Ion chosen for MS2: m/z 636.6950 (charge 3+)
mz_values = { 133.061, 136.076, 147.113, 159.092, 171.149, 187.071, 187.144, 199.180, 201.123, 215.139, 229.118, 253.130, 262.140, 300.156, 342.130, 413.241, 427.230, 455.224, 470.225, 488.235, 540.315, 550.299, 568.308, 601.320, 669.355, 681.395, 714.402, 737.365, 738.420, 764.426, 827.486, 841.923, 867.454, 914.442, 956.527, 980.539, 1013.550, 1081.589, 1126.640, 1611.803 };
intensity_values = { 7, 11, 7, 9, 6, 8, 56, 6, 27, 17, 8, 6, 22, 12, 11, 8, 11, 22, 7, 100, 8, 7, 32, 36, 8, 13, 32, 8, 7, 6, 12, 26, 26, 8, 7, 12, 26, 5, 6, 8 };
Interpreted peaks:
y1: 147.113
int. GE: 187.071
a2: 187.144
b2: 215.139
y2: 262.140
int. LGE: 300.156
int. PED: 342.130
int. LLGE: 413.241
int. PSGGGV: 455.224
y4-H2O: 470.225
y4: 488.235
y5: 601.320
b8: 669.355
y6: 714.402
b9-H2O: 764.426
y7: 827.486
y8: 956.527
y9: 1013.550
b12: 1081.589
y10: 1126.640
Ranked matches:
1) TLPSGGGVLLGEILLPEDK: 99%
Modifications: none; Precursor mass error: +0.9 ppm; Share of listed intensity explained: 63%; From protein: Acetylserotonin O-methyltransferase (NEMVEDRAFT_v1g179511, A7RLU9); Taxon: Nematostella vectensis; Observed mass: 1907.063 Da; Residues whose order the peaks leave open: T1-L2, P3-V8, P16-E17

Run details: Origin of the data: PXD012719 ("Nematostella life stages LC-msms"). The sample originates from Nematostella vectensis. Enzyme: trypsin. The spectra were recorded on Q Exactive. Multiply charged fragments may be listed at their singly charged m/z, since the data were charge-deconvoluted.